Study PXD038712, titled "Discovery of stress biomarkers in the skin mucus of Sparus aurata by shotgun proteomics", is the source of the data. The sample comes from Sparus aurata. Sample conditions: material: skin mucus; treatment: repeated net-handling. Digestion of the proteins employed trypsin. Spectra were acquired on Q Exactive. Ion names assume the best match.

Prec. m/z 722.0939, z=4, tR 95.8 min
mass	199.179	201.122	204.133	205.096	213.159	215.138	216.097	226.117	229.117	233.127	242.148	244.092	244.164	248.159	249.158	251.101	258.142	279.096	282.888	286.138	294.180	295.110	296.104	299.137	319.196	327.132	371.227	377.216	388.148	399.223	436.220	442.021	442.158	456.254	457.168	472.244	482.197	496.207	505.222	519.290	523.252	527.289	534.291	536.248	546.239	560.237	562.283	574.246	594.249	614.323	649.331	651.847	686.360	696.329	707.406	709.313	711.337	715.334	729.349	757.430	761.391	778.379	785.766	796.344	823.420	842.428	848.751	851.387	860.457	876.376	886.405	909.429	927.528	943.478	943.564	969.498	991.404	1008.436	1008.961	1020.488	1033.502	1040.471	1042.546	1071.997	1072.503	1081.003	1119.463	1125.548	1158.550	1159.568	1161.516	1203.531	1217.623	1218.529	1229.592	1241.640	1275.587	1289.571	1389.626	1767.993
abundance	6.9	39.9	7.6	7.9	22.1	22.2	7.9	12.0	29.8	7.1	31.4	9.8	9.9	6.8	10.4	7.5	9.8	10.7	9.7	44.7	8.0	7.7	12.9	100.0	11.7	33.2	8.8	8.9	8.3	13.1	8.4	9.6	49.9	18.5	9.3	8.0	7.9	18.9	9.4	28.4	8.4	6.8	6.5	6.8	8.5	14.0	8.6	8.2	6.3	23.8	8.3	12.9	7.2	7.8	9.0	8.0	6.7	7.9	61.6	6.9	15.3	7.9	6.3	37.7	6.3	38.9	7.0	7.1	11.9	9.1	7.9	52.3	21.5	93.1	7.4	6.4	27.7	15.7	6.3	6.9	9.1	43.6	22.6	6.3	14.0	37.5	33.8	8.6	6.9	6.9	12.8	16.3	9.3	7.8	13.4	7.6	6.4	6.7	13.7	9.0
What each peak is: 248.159 is y(2), 286.138 is internal DLG, 299.137 is a(2), 319.196 is y(3), 327.132 is b(2), 399.223 is internal DLGL, 442.158 is b(3), 456.254 is y(4), 472.244 is y(9) 2+, 527.289 is y(5), 562.283 is b(9)-H2O 2+, 594.249 is b(5)-H2O, 614.323 is y(6), 711.337 is y(7)-H2O, 729.349 is y(7), 842.428 is y(8), 943.478 is y(9), 1042.546 is y(10), 1071.997 is y(19)-H2O 2+, 1072.503 is y(19)-H2O 2+ M+1, 1081.003 is y(19) 2+
Peptide candidates: {"YYDLGLPYRDQTDDQVTIDSAHATK": 0.99}
Modified residues: none
Molecular formula: C126H189N33O45
Monoisotopic mass: 2884.3515 Da
Mass error: -1.7 ppm
Share of listed intensity explained: 38%
Cleavages seen: 12 of 24
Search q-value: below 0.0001
From protein: Isocitrate dehydrogenase [NADP] (IDH2, A0A671XGY4)
Residues whose order the peaks leave open: L4-L6, P7-Q15, T24-K25